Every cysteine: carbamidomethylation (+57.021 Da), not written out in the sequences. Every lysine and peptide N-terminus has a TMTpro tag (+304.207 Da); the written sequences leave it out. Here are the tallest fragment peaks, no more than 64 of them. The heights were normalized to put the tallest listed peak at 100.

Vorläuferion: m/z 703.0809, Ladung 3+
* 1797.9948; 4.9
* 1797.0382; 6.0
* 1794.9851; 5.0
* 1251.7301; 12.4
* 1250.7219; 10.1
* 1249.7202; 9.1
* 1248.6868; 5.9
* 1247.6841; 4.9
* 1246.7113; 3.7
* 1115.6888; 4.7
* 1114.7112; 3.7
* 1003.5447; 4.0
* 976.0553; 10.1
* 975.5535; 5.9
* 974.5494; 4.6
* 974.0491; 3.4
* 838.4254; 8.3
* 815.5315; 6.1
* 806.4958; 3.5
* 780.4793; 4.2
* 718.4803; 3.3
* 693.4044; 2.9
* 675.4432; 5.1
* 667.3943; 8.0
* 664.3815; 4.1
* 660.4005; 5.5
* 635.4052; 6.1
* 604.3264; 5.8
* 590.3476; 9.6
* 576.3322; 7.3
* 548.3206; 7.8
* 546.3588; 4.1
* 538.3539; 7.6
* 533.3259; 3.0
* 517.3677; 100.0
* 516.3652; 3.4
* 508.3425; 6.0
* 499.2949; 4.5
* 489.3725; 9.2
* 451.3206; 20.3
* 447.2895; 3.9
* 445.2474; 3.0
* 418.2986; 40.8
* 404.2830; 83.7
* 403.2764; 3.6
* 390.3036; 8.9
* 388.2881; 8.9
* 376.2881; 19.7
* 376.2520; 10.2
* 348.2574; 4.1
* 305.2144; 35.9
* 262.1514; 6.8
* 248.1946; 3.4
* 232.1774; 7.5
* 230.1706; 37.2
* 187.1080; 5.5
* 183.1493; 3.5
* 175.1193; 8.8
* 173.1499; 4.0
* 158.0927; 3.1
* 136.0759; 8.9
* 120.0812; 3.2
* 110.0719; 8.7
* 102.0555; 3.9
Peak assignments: 451.3206 [y1 +K]; 538.3539 [y2 +S]; 667.3943 [y3 +E]; 780.4793 [y4 +I]; 635.4052 [y6²⁺ +GK]; 376.2520 [b1 +A]; 447.2895 [b2 +A]; 576.3322 [b3 +E]; 838.4254 [b5 +FD]; 664.3815 [b7²⁺ +GK]; 348.2574 [a1]; 102.0555 [immonium E]; 120.0812 [immonium F]; 305.2144 [intact tag]
Assignment: AAEFDGKIESK
Conf.: 90%
Modified residues: only the fixed ones | Formula: C76[13C]21H158N16[15N]6O28 | Calculated mass: 2106.2143 Da | Precursor error: +3.1 ppm | Cleavages seen: 8 of 10 | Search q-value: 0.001 | Source protein: DNA-binding protein S1FA3 (S1FA3, Q93VI0) | Location: 2-12 | Organism: Arabidopsis thaliana

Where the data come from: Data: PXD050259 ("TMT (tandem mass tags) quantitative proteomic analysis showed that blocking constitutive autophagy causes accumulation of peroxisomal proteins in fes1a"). Source species: Arabidopsis thaliana. Recorded for this sample: material: seedlings; medium: MS solid medium. Digestion enzyme: trypsin. Spectra from Q Exactive HF, fragmentation method HCD.